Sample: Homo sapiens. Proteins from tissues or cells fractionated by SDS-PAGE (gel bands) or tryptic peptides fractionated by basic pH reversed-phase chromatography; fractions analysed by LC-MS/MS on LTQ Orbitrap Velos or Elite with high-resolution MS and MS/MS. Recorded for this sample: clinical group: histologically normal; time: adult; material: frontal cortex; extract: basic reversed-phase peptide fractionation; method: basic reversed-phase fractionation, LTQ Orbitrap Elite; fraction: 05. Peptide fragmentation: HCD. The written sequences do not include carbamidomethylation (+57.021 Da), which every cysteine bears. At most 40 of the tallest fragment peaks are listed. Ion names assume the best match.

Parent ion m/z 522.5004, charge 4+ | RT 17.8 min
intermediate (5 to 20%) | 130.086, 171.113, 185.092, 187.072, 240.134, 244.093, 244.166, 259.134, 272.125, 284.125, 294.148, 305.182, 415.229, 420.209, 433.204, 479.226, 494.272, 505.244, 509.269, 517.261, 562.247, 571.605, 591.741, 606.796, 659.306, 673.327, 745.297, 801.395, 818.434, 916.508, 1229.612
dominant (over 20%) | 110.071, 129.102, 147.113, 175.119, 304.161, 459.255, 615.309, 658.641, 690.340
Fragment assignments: 175.119 (y1), 304.161 (y2), 433.204 (y3), 562.247 (y4), 690.340 (y5), 818.434 (y6), 509.269 (y8^2+), 1229.612 (y10), 615.309 (y10^2+), 801.395 (y13^2+), 658.641 (y17^3+), 171.113 (b2), 606.796 (y10-NH3^2+), 244.093 (GGE internal), 284.125 (PDA internal)
Suggested sequence: LGGEEEKDPDAQKKEEER
Confidence: 99%
Modified residues: none; Formula: C85H139N25O36; Explained intensity: 35%; Bond coverage: 11 of 17; Precursor neutral mass: 2085.972 Da; Residues whose order the peaks leave open: G3-E5, E6-D8, P9-D10, A11-Q12